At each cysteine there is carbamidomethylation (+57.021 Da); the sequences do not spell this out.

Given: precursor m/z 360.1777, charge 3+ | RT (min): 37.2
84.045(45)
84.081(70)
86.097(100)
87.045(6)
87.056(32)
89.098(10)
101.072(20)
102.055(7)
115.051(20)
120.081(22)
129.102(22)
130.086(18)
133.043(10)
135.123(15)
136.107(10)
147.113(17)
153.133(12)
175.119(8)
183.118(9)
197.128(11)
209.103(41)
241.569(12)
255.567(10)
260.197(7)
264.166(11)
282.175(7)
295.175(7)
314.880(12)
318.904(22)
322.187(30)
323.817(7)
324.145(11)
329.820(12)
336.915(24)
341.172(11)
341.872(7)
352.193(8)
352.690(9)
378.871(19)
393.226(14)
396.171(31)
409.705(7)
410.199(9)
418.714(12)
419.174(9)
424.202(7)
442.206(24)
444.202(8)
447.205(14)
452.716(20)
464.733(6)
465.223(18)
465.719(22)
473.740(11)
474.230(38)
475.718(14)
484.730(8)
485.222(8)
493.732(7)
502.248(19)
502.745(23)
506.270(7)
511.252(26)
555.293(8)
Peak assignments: 84.045 [immonium Q-NH3] | 84.081 [immonium K-NH3] | 86.097 [immonium L/I] | 87.056 [a2] | 101.072 [immonium Q] | 115.051 [b2] | 129.102 [y1-H2O] | 130.086 [y1-NH3] | 147.113 [y1] | 260.197 [y2] | 341.172 [y9+++] | 409.705 [y7-H2O++] | 410.199 [y7-NH3++] | 418.714 [y7++] | 473.740 [y8-H2O++] | 474.230 [y8-NH3++] | 502.248 [y9-H2O++] | 502.745 [y9-NH3++] | 511.252 [y9++]
Candidate peptides:
#1 GGQDNIPVLK with a calcium ion in place of two protons (+37.947 Da) (unlocalised)	90%
Protein match: Sodium/potassium-transporting ATPase subunit alpha-3 (Atp1a3, Q6PIC6)

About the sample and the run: The sample under study is from Mus musculus. Proteins were digested with trypsin. Acquired on Q Exactive with HCD.